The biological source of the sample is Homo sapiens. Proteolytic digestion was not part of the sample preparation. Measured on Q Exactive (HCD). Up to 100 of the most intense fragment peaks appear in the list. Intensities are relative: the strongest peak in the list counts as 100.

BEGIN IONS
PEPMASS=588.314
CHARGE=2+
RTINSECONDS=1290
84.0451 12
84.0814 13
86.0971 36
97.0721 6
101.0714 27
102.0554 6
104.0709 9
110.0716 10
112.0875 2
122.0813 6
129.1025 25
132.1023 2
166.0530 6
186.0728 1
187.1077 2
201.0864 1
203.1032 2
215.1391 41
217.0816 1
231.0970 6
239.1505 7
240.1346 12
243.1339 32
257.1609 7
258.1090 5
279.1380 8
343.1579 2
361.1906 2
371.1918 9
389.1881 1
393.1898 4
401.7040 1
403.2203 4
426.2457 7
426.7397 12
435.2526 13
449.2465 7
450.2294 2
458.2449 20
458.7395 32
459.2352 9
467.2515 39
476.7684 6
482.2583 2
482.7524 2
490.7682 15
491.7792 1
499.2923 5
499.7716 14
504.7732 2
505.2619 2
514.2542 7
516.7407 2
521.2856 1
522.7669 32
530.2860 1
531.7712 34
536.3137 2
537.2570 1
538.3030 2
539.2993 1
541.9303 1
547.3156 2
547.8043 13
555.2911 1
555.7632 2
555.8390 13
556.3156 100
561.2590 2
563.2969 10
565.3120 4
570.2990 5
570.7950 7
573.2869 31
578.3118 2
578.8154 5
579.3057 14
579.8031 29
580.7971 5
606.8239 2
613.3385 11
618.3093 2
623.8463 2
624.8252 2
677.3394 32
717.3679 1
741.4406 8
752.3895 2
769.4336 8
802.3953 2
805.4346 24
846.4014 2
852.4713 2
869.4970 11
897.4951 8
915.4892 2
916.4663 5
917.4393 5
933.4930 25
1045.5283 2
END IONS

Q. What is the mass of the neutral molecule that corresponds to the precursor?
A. Neutral mass: 1174.613 Da; formula: (m/z − 1.00728) × 2.

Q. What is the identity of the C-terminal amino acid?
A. Leucine or isoleucine (L/I)

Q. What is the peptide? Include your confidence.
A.
#1 LEQKNRQM(ox)L (confidence 0.99)

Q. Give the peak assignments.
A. imm(E-H2O) 84.0451, imm(K-NH3) 84.0814, imm(L/I) 86.0971, imm(Q) 101.0714, imm(E) 102.0554, imm(R-NH3) 112.0875, y1 132.1023, a2 215.1391, b2 243.1339, internal QK 257.1609, internal EQ 258.1090, y2 279.1380, b3 371.1918, y3-H2O 389.1881, y6++ 403.2203, y7-CH4SO++ 435.2526, b7++ 449.2465, y7-NH3++ 458.7395, y7++ 467.2515, b4-NH3 482.2583, b4 499.2923, y8-CH4SO++ 499.7716, b8-NH3++ 514.2542, b8++ 522.7669, y8++ 531.7712, parent-CH4SO++ 556.3156, y4 563.2969, parent-H2O++ 579.3057, parent-NH3++ 579.8031, b5 613.3385, y5 677.3394, a6 741.4406, b6 769.4336, y6 805.4346, a7 869.4970, b7 897.4951, y7-NH3 916.4663, y7 933.4930

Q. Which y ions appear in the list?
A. y1, y2, y4, y5, y6, y7 and y8.